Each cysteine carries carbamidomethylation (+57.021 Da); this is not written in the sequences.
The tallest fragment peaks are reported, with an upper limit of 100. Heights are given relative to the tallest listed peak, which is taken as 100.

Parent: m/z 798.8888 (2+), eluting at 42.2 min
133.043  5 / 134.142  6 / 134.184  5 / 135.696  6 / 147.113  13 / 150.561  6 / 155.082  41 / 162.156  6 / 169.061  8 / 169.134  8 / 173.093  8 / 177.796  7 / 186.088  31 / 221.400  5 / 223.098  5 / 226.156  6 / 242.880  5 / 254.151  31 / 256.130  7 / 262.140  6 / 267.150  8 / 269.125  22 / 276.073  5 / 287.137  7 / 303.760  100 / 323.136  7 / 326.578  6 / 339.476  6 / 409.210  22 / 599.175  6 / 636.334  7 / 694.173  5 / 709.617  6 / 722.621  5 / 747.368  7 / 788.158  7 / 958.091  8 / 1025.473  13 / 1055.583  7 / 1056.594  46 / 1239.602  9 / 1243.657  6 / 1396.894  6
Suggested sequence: GQTATITCQGGIFDK
Est. probability: 99%
Modifications: only the fixed ones; Formula: C67H109N19O24S; Monoisotopic mass: 1595.7614 Da; Error: +1.1 ppm; Intensity explained: 28%; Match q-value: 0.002; Peptide ends: one end was not made by the enzyme; Residues whose order the peaks leave open: G1-Q2, T5-I6, T7-Q9, G10-I12
Fragment annotation: 133.04 (immonium C(cam)), 147.11 (y1), 169.06 (b2-NH3), 186.09 (b2), 262.14 (y2), 269.13 (b3-H2O), 287.14 (b3), 409.21 (y3), 636.33 (y6), 747.37 (y7-NH3), 1025.47 (y9), 1239.60 (y11)

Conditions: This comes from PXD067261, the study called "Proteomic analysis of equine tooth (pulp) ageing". Sampled organism(s): Equus caballus. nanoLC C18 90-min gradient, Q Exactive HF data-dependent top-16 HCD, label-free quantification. Recorded for this sample: material: dental pulp of cheek tooth; extract: guanidine hydrochloride extract. Enzyme: trypsin. The spectra were recorded on Q Exactive HF.